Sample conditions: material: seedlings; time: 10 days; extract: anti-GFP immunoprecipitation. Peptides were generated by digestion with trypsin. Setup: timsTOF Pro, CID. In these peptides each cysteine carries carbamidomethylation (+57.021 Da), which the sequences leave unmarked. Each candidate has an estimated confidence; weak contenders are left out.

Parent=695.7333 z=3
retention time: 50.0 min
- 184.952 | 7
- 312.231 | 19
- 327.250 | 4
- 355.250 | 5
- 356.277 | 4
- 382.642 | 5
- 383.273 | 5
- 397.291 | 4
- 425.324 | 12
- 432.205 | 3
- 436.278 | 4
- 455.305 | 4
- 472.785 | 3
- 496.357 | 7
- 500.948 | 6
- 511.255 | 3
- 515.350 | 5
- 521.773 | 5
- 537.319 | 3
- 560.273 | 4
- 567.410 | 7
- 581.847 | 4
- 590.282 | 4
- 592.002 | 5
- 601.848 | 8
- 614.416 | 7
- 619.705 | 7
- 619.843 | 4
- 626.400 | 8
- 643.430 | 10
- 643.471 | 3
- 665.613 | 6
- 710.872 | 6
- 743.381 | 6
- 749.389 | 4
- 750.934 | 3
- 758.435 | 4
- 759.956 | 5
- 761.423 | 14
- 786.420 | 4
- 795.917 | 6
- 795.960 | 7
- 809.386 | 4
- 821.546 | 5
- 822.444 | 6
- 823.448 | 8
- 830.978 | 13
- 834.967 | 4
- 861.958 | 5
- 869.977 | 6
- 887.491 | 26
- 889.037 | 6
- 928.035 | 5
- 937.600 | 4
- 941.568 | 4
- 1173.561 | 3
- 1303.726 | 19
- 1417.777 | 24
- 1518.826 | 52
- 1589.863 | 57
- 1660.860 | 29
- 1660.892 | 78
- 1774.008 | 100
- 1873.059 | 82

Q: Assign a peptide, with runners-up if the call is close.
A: VLVLAATNTPYALDQAIRR (high, 99%)

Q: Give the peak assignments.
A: y16 (1774.008); y17 (1873.059); y15 (1660.892); y14 (1589.863); y13 (1518.826); y16^2 (887.491); y12 (1417.777); b3 (312.231); y11 (1303.726); b4 (425.324); y10^2 (601.848); b5 (496.357); y15-NH3^2 (822.444); y17-H2O^2 (928.035); y16^3 (592.002); y4 (515.350); y14-H2O^2 (786.420); y6 (758.435)